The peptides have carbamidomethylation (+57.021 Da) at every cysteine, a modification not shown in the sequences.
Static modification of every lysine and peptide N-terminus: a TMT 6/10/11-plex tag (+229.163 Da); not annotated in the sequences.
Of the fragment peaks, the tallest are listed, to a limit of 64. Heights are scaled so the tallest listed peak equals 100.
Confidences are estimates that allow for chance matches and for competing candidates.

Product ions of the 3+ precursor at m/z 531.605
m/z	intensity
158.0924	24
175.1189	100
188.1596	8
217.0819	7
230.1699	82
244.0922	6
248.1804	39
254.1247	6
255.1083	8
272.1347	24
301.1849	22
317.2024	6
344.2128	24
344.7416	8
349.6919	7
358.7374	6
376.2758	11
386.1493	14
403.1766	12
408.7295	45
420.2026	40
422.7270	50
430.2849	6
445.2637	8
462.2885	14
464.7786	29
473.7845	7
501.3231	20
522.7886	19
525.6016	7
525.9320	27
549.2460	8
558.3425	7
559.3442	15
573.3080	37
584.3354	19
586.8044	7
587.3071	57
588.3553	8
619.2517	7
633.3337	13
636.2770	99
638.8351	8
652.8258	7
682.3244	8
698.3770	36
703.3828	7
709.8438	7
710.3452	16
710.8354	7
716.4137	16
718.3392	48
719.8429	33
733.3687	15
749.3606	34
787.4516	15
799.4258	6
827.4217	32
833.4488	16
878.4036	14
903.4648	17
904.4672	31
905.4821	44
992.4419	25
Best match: NTRNEISEMNR
Match probability: 0.99
Modified residues: only the fixed ones | Chemical formula: C60[13C]4H110N21[15N]O23S | Calculated monoisotopic mass: 1591.7939 Da | Share of listed intensity explained: 57% | Bond coverage: 10 of 10 | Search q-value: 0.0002 | Protein match: Keratin, type II cytoskeletal 7 (KRT7, P08729) | Position in protein: 303-313 | Species: Homo sapiens | Precursor neutral mass: 1591.793 Da | Residues the ladder does not order: none
Peak labels:
158.0924	24	y1-NH3
175.1189	100	y1
188.1596	8	unknown
217.0819	7	int SE
230.1699	82	tag ion
244.0922	6	int NE
248.1804	39	unknown
254.1247	6	unknown
255.1083	8	unknown
272.1347	24	y2-NH3
301.1849	22	b3^2+
317.2024	6	unknown
344.2128	24	b1
344.7416	8	unknown
349.6919	7	b4-NH3^2+
358.7374	6	unknown
376.2758	11	unknown
386.1493	14	unknown
403.1766	12	y3-NH3
408.7295	45	unknown
420.2026	40	y3
422.7270	50	b5^2+
430.2849	6	unknown
445.2637	8	b2
462.2885	14	unknown
464.7786	29	unknown
473.7845	7	unknown
501.3231	20	unknown
522.7886	19	b7^2+
525.6016	7	parent-H2O^3+
525.9320	27	parent-NH3^3+
549.2460	8	y4
558.3425	7	unknown
559.3442	15	unknown
573.3080	37	unknown
584.3354	19	b3-NH3
586.8044	7	unknown
587.3071	57	b8^2+
588.3553	8	unknown
619.2517	7	y5-NH3
633.3337	13	unknown
636.2770	99	y5
638.8351	8	unknown
652.8258	7	b9^2+
682.3244	8	unknown
698.3770	36	b4-NH3
703.3828	7	unknown
709.8438	7	b10^2+
710.3452	16	unknown
710.8354	7	unknown
716.4137	16	unknown
718.3392	48	unknown
719.8429	33	unknown
733.3687	15	unknown
749.3606	34	y6
787.4516	15	unknown
799.4258	6	unknown
827.4217	32	b5-NH3
833.4488	16	unknown
878.4036	14	y7
903.4648	17	unknown
904.4672	31	unknown
905.4821	44	unknown
992.4419	25	y8
Likely co-fragmented peptide: SLASQATR/2 at m/z 531.81, with b2 430.28, b3 501.32, b4 588.36, y6 633.33, b5 716.41, b6 787.45

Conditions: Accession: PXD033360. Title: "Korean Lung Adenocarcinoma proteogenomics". Sample organism: Homo sapiens. Sample details: material: lung tissue; clinical group: never-smoker lung adenocarcinoma without EGFR or ALK alteration; extract: tryptic peptides, high-pH reversed-phase fraction, global proteome; fraction: 16. Digest: trypsin. Fragmentation by HCD; spectra measured on Q Exactive.